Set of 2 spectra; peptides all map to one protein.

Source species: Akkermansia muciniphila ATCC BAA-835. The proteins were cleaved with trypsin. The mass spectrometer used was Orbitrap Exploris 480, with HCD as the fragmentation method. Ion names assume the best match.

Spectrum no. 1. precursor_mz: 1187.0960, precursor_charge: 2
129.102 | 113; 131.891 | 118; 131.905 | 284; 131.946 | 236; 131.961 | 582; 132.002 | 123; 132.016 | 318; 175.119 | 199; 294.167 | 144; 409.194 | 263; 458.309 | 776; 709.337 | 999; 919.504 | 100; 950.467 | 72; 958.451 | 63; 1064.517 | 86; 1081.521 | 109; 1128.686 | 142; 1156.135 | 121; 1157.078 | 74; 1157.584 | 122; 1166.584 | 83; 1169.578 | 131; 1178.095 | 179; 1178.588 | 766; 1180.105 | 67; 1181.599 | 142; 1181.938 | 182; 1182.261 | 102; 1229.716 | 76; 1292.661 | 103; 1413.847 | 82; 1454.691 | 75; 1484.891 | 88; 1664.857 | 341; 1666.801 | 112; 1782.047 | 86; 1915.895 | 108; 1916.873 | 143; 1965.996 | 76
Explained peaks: y1 +R at 175.119; y4 +LVA at 458.309; y8 at 919.504; y11 +PFE at 1292.661; y15 at 1664.857; b2 +HR at 294.167; b3 +D at 409.194; b6 +KGD at 709.337; b9 +LGA at 950.467; b10 +M at 1081.521; b11 +P at 1178.588; b13 +FE at 1454.691; b17 at 1915.895; b17^2+ at 958.451; b19^2+ +LV at 1064.517; parent-18^2+ at 1178.095
Suggested sequence: HRDKGDLGAMPFEQFADLVAR [confident, 99%]

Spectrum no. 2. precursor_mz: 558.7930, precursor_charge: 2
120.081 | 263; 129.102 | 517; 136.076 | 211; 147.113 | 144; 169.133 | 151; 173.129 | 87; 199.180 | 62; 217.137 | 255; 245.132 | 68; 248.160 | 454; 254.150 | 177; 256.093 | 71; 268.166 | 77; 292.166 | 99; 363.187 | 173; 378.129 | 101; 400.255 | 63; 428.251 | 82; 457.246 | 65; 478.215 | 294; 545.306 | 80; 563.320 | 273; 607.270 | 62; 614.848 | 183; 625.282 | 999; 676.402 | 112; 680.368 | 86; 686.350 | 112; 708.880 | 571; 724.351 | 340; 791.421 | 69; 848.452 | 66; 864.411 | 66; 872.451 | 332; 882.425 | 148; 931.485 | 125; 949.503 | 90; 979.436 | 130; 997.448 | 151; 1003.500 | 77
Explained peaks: y1 +K at 147.113; y3 +FY at 457.246; y6 +ASA at 686.350; y8 +SV at 872.451; y9 +M at 1003.500; b2 +IM at 245.132; y1-18 at 129.102; a2 at 217.137; immonium F at 120.081; immonium Y at 136.076
Suggested sequence: IMSVASAFYK [confident, 99%]
Apparently also in the isolation window: YKGTLLDGTVFDDTK, charge 3, m/z 558.29; its peaks: y2 at 248.160; b2 at 292.166; y3 at 363.187; y4 at 478.215; b5 at 563.320; y5 at 625.282; b6 at 676.402; y6 at 724.351; b8 at 848.452; y8 at 882.425; b9 at 949.503; y9 at 997.448

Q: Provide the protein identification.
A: Threonine--tRNA ligase (thrS, B2UMJ4).

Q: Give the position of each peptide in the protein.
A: IMSVASAFYK (158-167), HRDKGDLGAMPFEQFADLVAR (599-619).

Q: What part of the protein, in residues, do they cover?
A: A total of 31 of 630 residues (5%).